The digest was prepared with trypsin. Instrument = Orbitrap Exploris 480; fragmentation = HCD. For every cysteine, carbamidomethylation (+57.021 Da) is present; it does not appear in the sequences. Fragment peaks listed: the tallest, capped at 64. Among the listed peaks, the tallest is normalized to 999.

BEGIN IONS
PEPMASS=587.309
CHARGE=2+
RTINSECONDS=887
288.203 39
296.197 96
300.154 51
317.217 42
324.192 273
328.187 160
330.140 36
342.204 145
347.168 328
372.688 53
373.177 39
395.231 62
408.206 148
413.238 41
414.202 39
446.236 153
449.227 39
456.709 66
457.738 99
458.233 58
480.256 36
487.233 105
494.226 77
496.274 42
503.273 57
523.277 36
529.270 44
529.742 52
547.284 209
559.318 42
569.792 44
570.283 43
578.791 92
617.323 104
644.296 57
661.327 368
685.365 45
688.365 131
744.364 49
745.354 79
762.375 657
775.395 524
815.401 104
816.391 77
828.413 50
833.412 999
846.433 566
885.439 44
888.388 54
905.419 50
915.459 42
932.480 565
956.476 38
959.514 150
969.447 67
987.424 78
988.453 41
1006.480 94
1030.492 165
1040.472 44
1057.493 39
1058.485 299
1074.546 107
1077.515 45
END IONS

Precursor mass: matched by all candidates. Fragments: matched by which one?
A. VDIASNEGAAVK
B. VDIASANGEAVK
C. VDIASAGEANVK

Candidate B, VDIASANGEAVK. Ion types: b and y; matched: 8 for A, 10 for B and 8 for C.

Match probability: 99%
Matched peaks:
300.154	int(DIA)
317.217	y3
328.187	b3
330.140	int(SANG)
480.256	y10²⁺
503.273	y5
529.270	y11-NH3²⁺
578.791	precursor-NH3²⁺
617.323	y6
688.365	y7
775.395	y8
828.413	y9-H2O
846.433	y9
959.514	y10
1074.546	y11